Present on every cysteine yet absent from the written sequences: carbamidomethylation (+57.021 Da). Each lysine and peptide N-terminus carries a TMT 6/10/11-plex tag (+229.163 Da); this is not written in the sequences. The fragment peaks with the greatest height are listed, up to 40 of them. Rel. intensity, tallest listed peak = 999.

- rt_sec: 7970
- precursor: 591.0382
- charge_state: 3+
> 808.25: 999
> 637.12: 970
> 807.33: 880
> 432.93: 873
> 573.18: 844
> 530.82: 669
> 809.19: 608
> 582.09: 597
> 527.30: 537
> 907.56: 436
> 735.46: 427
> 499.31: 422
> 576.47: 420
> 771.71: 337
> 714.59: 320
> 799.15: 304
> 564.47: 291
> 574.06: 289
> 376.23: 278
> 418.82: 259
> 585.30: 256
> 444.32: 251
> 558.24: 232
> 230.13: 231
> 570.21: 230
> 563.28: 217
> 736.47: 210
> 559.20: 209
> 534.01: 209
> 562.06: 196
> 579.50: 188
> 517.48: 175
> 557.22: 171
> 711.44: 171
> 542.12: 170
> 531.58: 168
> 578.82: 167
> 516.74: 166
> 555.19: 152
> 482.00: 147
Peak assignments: 637.12 b7^2+, 432.93 b3^2+, 530.82 b5^2+, 907.56 y9, 499.31 y5, 714.59 y11^2+, 799.15 b11^2+, 585.30 parent-18^3+, 711.44 y7
Leading candidate: NYKPVIVPGLGR
Confidence: 90%
Molecular formula: C77[13C]8H141N19[15N]2O19
Calculated monoisotopic mass: 1770.0922 Da
Precursor mass error: +0.3 ppm
Explained intensity: 30%
Backbone bonds with an ion: 5 of 11
Source protein: General transcription factor 3C polypeptide 1 (Gtf3c1, Q8K284)
Protein positions: 778-789
Species: Mus musculus
Precursor neutral mass: 1770.093 Da

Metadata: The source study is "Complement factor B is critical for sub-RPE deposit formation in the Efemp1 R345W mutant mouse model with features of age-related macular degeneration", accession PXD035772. The sample was prepared from Mus musculus. Enzyme: trypsin. Precursors were fragmented using CID; instrument: Orbitrap Fusion Lumos. Fragment masses are of low resolution, good to about 0.5 m/z.